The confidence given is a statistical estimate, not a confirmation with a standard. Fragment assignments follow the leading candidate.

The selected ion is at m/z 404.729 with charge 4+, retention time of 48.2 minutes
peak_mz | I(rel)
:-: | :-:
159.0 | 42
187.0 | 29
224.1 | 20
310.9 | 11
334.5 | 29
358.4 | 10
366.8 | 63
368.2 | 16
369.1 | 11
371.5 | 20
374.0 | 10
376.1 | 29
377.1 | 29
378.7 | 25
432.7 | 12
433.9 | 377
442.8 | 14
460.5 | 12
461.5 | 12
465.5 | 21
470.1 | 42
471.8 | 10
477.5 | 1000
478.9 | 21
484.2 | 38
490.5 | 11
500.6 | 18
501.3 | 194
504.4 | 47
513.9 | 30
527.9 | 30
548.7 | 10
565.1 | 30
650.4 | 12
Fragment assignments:
465.5 → y7²⁺
565.1 → y9²⁺ +KA
433.9 → y11³⁺ +GI
477.5 → y12³⁺ +M
187.0 → b2 +DA
478.9 → b9²⁺
159.0 → a2
501.3 → y8²⁺ or y13³⁺
Peptide matches:
1. DAMGIKALRVEKRE, confident, 99%
Formula: C68H122N22O21S | Calculated monoisotopic mass: 1614.8876 Da | Explained intensity: 75% | Bond coverage: 5 of 13 | Source protein: Acetolactate synthase, mitochondrial (ilv1, P36620) | Protein positions: 608-621 | Precursor neutral mass: 1614.887 Da

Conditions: In terms of species, the sample is from Schizosaccharomyces pombe OY26. Sample conditions: strain: oy26; material: whole cell lysate; extract: in-gel digest with AspN. Proteins were cut into peptides with Asp-N. Instrument: LTQ Orbitrap Elite; fragmentation: CID. Fragment m/z values are accurate only to about 0.5.